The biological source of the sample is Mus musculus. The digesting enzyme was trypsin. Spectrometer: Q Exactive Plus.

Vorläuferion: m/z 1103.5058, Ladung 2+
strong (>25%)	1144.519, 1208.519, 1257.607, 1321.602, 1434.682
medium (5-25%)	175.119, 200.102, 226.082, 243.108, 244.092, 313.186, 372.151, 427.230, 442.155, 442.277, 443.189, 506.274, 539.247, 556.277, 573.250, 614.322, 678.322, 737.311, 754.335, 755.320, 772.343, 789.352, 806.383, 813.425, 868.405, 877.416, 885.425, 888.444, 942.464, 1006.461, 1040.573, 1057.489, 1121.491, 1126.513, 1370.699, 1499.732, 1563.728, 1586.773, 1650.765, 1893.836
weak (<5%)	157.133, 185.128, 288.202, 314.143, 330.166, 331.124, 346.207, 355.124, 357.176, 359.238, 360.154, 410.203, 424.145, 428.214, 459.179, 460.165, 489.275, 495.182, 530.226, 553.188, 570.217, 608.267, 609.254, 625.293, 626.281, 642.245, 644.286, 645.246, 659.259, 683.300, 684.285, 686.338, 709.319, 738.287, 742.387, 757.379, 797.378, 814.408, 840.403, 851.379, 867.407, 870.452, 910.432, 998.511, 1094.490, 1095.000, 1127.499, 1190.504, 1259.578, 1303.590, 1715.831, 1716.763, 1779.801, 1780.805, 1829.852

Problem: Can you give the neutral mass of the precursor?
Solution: The m/z less the proton mass (1.00728), all multiplied by 2, is 2204.997 Da.

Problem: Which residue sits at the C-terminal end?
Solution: Arginine [R].

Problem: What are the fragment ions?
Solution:
175.12	y1
288.20	y2
359.24	y3
506.27	y4
678.32	y6
806.38	y7
877.42	y8
1006.46	y9
1121.49	y10
1208.52	y11
1321.60	y12
1434.68	y13
1563.73	y14
1650.77	y15
1779.80	y16
1893.84	y17
185.13	b2
313.19	b3
427.23	b4
556.28	b5
772.34	b7
885.43	b8
998.51	b9
442.28	y4-CH4SO
614.32	y6-CH4SO
742.39	y7-CH4SO
789.35	y7-NH3
813.43	y8-CH4SO
942.46	y9-CH4SO
1057.49	y10-CH4SO
1144.52	y11-CH4SO
1190.50	y11-H2O
1257.61	y12-CH4SO
1303.59	y12-H2O
1499.73	y14-CH4SO
1829.85	y17-CH4SO
410.20	b4-NH3
539.25	b5-NH3
625.29	b6-H2O
626.28	b6-NH3
754.34	b7-H2O
755.32	b7-NH3
867.41	b8-H2O
868.41	b8-NH3
157.13	a2
1095.00	prec-NH3^2+
200.10	internal AQ
226.08	internal NE-H2O
243.11	internal QN
244.09	internal NE
314.14	internal AQN
330.17	internal SEL
331.12	internal NES
372.15	internal QNE
443.19	internal AQNE
459.18	internal QNES
460.17	internal NESE
1780.81	y16 isotope

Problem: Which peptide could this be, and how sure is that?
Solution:
* IAQNESELISDEAQGDM(ox)ALR (confidence 0.90)

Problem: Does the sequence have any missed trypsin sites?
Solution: There are none.

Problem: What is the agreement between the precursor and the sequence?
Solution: The m/z should be 1103.5182 in theory, so the error is -11.3 ppm.

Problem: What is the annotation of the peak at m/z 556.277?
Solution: That's b5 at m/z 556.277, in other words the first 5 residues (IAQNE), charge 1+.

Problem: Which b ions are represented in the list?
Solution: b2, b3, b4, b5, b7, b8 and b9.